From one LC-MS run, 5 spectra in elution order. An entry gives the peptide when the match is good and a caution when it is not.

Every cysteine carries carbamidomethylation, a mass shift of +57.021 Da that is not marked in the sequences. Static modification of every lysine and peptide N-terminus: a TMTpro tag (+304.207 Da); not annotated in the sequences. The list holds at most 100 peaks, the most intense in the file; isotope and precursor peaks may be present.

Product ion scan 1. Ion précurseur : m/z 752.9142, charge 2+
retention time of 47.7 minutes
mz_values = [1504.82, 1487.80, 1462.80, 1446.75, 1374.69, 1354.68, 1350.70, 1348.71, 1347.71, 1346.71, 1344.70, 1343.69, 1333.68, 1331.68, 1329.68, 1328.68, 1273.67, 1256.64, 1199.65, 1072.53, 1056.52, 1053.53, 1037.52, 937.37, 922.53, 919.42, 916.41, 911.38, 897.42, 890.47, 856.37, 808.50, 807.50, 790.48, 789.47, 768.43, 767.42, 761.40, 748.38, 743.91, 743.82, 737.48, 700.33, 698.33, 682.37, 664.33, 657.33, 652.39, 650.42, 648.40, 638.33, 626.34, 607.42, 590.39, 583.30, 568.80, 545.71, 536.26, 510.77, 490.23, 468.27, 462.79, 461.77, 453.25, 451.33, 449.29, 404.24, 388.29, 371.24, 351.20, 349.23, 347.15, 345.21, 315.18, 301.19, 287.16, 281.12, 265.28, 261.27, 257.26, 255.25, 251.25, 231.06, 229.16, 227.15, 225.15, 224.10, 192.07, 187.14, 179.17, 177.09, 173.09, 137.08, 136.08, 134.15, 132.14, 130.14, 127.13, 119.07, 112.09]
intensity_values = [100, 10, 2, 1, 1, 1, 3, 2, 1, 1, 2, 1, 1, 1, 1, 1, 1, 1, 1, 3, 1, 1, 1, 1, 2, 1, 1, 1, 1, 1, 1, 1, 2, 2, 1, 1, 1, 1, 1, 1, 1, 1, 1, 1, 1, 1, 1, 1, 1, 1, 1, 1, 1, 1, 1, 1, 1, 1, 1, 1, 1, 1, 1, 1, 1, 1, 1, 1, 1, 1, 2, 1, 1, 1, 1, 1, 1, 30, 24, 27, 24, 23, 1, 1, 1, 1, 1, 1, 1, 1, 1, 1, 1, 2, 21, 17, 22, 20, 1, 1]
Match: YDDAERK
How sure: 90%
Precursor error: -2.7 ppm
Share of listed intensity explained: 52%
Annotation: y1 = 451.33; y2 = 607.42; y4 = 807.50; y5 = 922.53; y5++ = 461.77; b2 = 583.30; b3 = 698.33; y2-NH3 = 590.39; y4-H2O = 789.47; y4-NH3 = 790.48; y5-NH3++ = 453.25; y6-NH3++ = 510.77; precursor-H2O++ = 743.91; precursor = 1504.82; imm R-NH3 = 112.09; imm Y = 136.08; tag reporter = 127.13; tag reporter = 130.14; tag reporter = 132.14; tag reporter = 134.15; y4 isotope = 808.50

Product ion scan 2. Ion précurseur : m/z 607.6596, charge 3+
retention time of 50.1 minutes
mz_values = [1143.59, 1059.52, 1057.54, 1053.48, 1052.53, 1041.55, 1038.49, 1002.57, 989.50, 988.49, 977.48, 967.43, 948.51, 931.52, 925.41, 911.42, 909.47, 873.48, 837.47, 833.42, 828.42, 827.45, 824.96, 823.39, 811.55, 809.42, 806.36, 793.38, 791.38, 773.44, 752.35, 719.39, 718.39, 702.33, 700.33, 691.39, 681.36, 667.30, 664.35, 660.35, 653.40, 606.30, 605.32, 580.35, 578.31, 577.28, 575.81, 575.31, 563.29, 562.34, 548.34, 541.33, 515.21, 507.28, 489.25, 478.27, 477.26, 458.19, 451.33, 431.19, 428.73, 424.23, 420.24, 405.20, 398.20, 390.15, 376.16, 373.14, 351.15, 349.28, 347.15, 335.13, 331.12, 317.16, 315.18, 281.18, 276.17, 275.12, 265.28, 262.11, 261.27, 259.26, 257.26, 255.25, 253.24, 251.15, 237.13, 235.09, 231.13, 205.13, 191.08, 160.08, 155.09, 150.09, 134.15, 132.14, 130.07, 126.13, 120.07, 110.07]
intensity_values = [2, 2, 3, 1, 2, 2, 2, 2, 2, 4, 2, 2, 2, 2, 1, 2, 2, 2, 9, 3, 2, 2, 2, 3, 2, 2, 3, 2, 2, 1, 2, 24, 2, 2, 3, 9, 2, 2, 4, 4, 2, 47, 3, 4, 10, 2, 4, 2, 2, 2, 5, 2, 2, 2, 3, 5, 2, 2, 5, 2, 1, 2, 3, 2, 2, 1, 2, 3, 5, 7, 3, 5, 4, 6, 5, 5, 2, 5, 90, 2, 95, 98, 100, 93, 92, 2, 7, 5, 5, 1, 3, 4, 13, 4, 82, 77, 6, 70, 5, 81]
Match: DGEIHQGEAEK
How sure: 98%
Precursor error: +0.5 ppm
Share of listed intensity explained: 30%
Annotation: y1 = 451.33; y5 = 837.47; b1 = 420.24; b2 = 477.26; b4 = 719.39; b5++ = 428.73; y6-NH3 = 948.51; y9-NH3++ = 664.35; b8-NH3++ = 577.28; a3 = 578.31; imm H = 110.07; tag reporter = 126.13; tag reporter = 132.14; tag reporter = 134.15

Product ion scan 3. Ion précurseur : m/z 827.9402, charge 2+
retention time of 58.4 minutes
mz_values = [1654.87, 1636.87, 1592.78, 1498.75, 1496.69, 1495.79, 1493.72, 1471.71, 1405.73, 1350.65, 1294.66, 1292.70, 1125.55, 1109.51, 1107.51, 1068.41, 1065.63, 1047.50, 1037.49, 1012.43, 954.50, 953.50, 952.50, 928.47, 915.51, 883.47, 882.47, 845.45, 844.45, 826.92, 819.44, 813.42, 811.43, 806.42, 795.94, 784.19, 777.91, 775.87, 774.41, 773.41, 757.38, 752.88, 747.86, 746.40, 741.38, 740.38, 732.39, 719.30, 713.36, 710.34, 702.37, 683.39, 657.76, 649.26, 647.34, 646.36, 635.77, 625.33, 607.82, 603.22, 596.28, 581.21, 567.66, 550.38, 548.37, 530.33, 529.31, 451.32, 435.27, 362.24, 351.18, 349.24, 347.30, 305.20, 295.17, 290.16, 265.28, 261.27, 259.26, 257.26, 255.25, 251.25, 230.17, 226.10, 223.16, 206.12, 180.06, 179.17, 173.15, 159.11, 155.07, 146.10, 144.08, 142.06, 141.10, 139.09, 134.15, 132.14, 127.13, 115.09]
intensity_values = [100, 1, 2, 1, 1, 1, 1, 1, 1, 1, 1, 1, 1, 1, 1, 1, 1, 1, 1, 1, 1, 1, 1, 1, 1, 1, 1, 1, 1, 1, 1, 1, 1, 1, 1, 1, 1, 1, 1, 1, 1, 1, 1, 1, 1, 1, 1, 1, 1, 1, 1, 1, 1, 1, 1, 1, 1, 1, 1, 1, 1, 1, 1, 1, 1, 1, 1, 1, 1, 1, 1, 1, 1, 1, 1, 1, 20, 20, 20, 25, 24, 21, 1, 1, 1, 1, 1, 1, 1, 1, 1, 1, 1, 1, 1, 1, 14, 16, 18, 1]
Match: GPAGDAAACEK
How sure: 60%
Annotation: y1 = 451.32; y3 = 740.38; y4 = 811.43; y5 = 882.47; y6 = 953.50; y8 = 1125.55; b1 = 362.24; b3 = 530.33; b5 = 702.37; b6 = 773.41; b7 = 844.45; precursor-NH3++ = 819.44; precursor = 1654.87; tag reporter = 127.13; tag reporter = 132.14; tag reporter = 134.15; y3 isotope = 741.38; b6 isotope = 774.41; y5 isotope = 883.47; y6 isotope = 954.50

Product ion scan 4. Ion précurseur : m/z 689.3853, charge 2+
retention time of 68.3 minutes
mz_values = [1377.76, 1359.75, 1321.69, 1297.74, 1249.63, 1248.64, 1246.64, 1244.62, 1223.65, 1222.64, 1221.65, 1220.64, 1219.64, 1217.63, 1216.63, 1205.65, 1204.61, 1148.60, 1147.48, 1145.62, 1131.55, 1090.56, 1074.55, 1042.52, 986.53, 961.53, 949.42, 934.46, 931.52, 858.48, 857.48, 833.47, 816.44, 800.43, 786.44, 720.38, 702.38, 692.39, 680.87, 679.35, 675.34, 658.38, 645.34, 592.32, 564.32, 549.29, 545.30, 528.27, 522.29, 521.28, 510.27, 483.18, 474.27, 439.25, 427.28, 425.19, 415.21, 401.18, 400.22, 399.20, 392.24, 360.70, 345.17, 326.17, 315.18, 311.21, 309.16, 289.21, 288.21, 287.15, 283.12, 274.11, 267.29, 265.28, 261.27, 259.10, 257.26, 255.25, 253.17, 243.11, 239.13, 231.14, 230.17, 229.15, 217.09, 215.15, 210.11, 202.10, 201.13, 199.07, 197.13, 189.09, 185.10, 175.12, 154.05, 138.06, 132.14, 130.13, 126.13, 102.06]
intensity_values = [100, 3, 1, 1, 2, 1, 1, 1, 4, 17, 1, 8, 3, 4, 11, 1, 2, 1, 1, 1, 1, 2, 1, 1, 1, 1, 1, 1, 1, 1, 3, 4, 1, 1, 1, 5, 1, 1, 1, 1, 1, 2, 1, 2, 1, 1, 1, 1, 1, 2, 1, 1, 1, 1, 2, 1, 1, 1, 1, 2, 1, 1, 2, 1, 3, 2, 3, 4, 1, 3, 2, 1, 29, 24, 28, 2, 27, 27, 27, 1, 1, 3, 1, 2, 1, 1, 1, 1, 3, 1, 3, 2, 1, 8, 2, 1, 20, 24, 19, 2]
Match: SEAQLQEIR
How sure: 90%
Precursor error: -1.7 ppm
Share of listed intensity explained: 42%
Annotation: y1 = 175.12; y2 = 288.21; y4 = 545.30; y5 = 658.38; y6 = 786.44; y7 = 857.48; y8 = 986.53; b1 = 392.24; b2 = 521.28; b3 = 592.32; b4 = 720.38; b5 = 833.47; b6 = 961.53; b7 = 1090.56; y3-NH3 = 400.22; y4-NH3 = 528.27; b4-H2O = 702.38; b5-NH3 = 816.44; a3 = 564.32; a4 = 692.39; precursor-NH3++ = 680.87; precursor = 1377.76; tag reporter = 126.13; tag reporter = 130.13; tag reporter = 132.14; y7 isotope = 858.48

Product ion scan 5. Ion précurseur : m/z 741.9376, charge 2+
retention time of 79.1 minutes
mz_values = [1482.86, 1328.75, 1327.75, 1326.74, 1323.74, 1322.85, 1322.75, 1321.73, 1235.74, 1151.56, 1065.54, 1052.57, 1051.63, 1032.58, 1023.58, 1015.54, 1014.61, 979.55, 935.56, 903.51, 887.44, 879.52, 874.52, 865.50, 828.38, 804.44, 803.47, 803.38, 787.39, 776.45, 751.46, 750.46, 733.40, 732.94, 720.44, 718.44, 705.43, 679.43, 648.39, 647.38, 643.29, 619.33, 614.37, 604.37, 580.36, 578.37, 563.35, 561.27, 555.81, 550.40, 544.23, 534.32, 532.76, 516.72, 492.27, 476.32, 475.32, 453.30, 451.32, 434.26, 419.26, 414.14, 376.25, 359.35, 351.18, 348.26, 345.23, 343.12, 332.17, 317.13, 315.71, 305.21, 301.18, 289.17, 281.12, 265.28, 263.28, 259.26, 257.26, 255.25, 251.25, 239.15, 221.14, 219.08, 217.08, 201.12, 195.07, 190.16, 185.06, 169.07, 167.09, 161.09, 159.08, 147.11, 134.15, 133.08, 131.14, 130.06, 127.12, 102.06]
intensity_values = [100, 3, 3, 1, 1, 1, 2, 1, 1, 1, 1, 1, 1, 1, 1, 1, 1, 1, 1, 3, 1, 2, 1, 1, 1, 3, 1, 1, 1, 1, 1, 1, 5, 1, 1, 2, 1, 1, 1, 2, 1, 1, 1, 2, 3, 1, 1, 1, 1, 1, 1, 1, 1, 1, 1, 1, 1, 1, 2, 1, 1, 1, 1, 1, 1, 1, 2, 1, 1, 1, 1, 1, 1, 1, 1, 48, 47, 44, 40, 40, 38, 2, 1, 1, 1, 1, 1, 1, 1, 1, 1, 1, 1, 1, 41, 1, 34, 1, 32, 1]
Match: AVEEAVEK
How sure: 90%
Precursor error: +1.3 ppm
Share of listed intensity explained: 42%
Annotation: y1 = 451.32; y2 = 580.36; y3 = 679.43; y4 = 750.46; y5 = 879.52; b1 = 376.25; b2 = 475.32; b3 = 604.37; b4 = 733.40; b5 = 804.44; b6 = 903.51; a1 = 348.26; a5 = 776.45; precursor-H2O++ = 732.94; precursor = 1482.86; tag ion = 305.21; tag reporter = 127.12; tag reporter = 131.14; tag reporter = 134.15; y4 isotope = 751.46

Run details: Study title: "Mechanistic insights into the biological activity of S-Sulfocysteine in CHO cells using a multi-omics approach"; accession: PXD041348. The sample material stems from Cricetulus griseus. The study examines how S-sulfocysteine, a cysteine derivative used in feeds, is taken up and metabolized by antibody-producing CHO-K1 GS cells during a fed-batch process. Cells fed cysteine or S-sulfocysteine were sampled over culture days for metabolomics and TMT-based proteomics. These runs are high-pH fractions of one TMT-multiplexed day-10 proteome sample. Experimental condition: run type: fraction series; strain: CHO-K1 GS; material: cells; extract: tryptic peptides, high pH reversed-phase fraction; fraction: fraction 1. Proteins were digested with trypsin. MS/MS acquired on timsTOF Pro.